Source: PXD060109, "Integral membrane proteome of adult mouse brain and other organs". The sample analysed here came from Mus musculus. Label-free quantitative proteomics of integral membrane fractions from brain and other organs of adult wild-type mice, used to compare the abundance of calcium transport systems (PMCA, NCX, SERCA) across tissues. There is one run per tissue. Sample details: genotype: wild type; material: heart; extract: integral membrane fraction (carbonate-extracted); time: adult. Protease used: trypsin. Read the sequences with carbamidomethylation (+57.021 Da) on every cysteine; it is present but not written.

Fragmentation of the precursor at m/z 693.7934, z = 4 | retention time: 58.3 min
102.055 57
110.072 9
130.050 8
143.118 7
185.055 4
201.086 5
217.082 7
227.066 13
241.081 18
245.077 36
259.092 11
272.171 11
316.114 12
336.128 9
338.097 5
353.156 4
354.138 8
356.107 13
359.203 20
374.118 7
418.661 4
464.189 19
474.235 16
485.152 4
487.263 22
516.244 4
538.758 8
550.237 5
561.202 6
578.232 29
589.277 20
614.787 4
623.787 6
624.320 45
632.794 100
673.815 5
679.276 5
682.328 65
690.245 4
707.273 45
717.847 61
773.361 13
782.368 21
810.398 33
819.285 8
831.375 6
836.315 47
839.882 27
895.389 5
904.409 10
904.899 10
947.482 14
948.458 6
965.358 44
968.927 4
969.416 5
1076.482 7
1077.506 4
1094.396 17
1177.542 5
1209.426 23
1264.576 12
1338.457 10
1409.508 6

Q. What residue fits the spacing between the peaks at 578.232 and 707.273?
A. The spacing of 129.041 matches glutamate (E), whose residue mass is 129.043.

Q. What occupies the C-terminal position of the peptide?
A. It is arginine (R).

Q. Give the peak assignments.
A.
102.06: imm E
110.07: imm H
201.09: internal EA
217.08: internal ED-CO
227.07: internal ED-H2O
241.08: internal EE-H2O
245.08: internal ED
259.09: internal EE
272.17: y2
316.11: internal DEA
336.13: b3
353.16: internal SHQ
354.14: b6²⁺
356.11: internal EED-H2O
359.20: y3
374.12: internal EED
418.66: b7²⁺
464.19: b4
474.24: y7²⁺
487.26: y4
538.76: y8²⁺
550.24: a5
561.20: b5-NH3
578.23: b5
589.28: y9²⁺
623.79: y10-H2O²⁺
624.32: y5
632.79: y10²⁺
673.82: y11-NH3²⁺
679.28: a6
682.33: y11²⁺
690.25: b6-NH3
707.27: b6
717.85: y12²⁺
773.36: y13-H2O²⁺
782.37: y13²⁺
810.40: y6
819.29: b7-NH3
831.38: y14-NH3²⁺
836.32: b7
839.88: y14²⁺
895.39: y15-H2O²⁺
904.41: y15²⁺
965.36: b8
968.93: y16²⁺
1094.40: b9
1177.54: y9
1209.43: b10
1264.58: y10
1338.46: b11
1409.51: b12

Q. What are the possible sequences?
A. [Gln->pyro-Glu]-QSHQNEEEEDEAVSTEHWHQSPR (0.99)

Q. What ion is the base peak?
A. m/z 632.794 corresponds to y10²⁺, i.e. the last 10 residues (STEHWHQSPR), charge 2+.

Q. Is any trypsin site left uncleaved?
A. Missed cleavages: none.